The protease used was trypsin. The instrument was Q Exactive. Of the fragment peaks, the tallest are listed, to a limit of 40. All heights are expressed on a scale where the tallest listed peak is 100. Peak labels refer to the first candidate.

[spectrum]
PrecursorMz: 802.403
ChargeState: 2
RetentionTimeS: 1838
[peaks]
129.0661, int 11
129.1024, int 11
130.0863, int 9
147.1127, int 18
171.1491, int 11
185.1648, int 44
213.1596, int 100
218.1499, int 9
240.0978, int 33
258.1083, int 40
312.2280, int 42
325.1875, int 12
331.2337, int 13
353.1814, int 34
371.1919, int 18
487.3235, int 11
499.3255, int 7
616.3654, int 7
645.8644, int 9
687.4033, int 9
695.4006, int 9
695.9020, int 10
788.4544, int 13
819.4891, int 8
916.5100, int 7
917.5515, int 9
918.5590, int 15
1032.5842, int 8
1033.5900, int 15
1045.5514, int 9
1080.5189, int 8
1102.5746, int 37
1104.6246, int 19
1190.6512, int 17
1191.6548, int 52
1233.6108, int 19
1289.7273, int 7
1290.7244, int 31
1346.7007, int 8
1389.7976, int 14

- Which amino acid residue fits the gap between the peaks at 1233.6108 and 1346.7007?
  Delta = 113.0899; match: leucine or isoleucine (L/I) (residue mass 113.0841).

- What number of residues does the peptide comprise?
  15 residues.

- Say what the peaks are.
  y1 147.1127; y2 218.1499; y3 331.2337; y5 487.3235; y6 616.3654; y7 687.4033; y8 788.4544; y9 916.5100; y10 1045.5514; y11 1102.5746; y12 1233.6108; y13 1346.7007; b2 258.1083; b3 371.1919; y1-H2O 129.1024; y1-NH3 130.0863; b2-H2O 240.0978; b3-H2O 353.1814

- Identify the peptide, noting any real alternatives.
  EQLMGEQTAEGVLAK (very high, 99%)
Looks chimeric with: VLVVSADVYRPAAIK, 2+, precursor 800.97. Ions: b2 213.1596; b3 312.2280; y5 499.3255; y8 917.5515; y9 1032.5842; y11 1190.6512; y12 1289.7273